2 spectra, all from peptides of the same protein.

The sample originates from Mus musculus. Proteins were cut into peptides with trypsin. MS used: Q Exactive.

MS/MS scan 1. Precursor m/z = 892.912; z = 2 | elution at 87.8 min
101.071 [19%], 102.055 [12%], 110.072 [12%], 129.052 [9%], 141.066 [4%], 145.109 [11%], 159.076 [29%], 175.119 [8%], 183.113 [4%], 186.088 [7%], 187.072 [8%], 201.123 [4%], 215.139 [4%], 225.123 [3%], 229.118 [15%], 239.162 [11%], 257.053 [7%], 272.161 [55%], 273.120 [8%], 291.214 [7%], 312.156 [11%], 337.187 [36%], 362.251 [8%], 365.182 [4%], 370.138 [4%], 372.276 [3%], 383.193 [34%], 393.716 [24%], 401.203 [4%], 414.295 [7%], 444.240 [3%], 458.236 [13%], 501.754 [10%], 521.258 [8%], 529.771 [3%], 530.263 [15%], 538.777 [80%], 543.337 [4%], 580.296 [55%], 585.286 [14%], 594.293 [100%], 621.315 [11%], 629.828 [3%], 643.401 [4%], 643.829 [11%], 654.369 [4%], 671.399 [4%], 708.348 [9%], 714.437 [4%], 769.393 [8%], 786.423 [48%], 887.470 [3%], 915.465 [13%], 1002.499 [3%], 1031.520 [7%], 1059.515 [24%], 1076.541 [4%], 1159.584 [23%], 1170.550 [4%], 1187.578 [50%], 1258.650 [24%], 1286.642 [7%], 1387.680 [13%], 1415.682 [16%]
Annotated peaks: 257.053 y2 +S(+79.97)A; 370.138 y3 +I; 414.295 b2 +(+144.10)-IR; 543.337 b3 +E; 671.399 b4 +Q; 786.423 b5 +D; 915.465 b6 +E; 1002.499 b7 +S; 501.754 b7^2+; 1059.515 b8 +G; 530.263 b8^2+; 1187.578 b9 +Q; 594.293 b9^2+; 1286.642 b10 +V; 643.829 b10^2+; 1415.682 b11 +E; 708.348 b11^2+; 159.076 y2-H3PO4; 272.161 y3-H3PO4; 401.203 y4-H3PO4; 654.369 b4-NH3; 769.393 b5-NH3; 521.258 b8-H2O^2+; 1170.550 b9-NH3; 585.286 b9-H2O^2+; 643.401 a4; 887.470 a6; 1031.520 a8; 1159.584 a9; 1258.650 a10; 186.088 int GQ; 201.123 int VE-CO; 229.118 int VE; 273.120 int SGQ; 101.071 immonium Q; 102.055 immonium E; 145.109 tag ion
Ranking:
* (+144.10)-IREQDESGQVEIS(+79.97)A (confidence 0.99)

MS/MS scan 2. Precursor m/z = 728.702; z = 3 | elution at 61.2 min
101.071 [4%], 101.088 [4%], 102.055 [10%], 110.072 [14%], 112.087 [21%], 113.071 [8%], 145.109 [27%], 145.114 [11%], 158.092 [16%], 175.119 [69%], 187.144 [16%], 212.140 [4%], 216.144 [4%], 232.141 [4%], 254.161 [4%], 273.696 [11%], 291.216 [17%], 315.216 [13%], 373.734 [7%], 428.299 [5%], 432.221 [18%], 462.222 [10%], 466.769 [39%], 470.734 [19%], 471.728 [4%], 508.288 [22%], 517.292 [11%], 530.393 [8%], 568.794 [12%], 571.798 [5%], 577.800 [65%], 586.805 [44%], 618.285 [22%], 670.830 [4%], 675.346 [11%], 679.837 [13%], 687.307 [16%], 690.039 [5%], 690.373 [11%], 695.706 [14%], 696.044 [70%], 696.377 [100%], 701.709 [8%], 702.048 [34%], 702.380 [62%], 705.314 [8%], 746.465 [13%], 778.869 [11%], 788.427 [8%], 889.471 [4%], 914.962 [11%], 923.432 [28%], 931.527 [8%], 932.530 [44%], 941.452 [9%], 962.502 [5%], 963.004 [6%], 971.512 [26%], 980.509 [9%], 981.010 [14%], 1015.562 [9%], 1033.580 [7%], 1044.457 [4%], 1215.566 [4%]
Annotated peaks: 175.119 y1 +R; 432.221 y3 +QE; 618.285 y5 +GE; 530.393 b2 +(+144.10)-LK(+144.10); 746.465 b4 +SE; 373.734 b4^2+; 932.530 b6 +AD; 466.769 b6^2+; 1033.580 b7 +T; 517.292 b7^2+; 158.092 y1-NH3; 687.307 y6-H3PO4; 470.734 y8-H3PO4^2+; 577.800 y10-H3PO4^2+; 670.830 y12-H3PO4^2+; 778.869 y14-H3PO4^2+; 914.962 y15-H3PO4^2+; 1015.562 b7-H2O; 508.288 b7-H2O^2+; 696.044 prec-H3PO4^3+; 254.161 int PR; 101.071 immonium Q; 102.055 immonium E; 112.087 immonium R-NH3; 145.109 tag ion; 696.377 prec-H3PO4^3+ 13C
Ranking:
* (+144.10)-LK(+144.10)SEADTLPRS(+79.97)GEQER (confidence 0.95)

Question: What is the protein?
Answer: Hepatic and glial cell adhesion molecule (Hepacam, Q640R3).

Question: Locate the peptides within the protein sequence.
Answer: LKSEADTLPRSGEQER (291-306), IREQDESGQVEISA (405-418).

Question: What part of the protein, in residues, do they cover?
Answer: 7% coverage, from 30 of 418 residues.